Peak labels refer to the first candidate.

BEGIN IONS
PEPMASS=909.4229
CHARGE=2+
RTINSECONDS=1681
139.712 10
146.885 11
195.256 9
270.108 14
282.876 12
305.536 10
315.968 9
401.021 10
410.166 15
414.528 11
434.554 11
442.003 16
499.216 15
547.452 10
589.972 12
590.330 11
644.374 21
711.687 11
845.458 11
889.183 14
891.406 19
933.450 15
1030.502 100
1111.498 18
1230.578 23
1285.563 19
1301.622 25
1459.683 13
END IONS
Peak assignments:
933.450  y9+
1030.502  y10+
1230.578  y12+
1301.622  y13+
1459.683  y15+
270.108  b3-H2O+
499.216  b6-H2O+
Top candidate: ESAASAAAEPPASESEVSK
Confidence: 0.90
Other contenders: none found
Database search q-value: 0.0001 | Protein's organism: Sparus aurata | Observed mass: 1816.831 Da | Order not shown by the fragments: E1-A4, S5-A6, A8-E9, P11-K19

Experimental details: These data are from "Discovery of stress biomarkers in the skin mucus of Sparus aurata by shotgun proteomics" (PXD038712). Sample origin: Sparus aurata. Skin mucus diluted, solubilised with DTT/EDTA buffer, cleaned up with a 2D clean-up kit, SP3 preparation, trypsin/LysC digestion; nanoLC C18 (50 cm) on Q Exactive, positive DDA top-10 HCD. The sample: material: skin mucus; treatment: hypoxia. Protease for the digest: trypsin. Mass spectrometer: Q Exactive.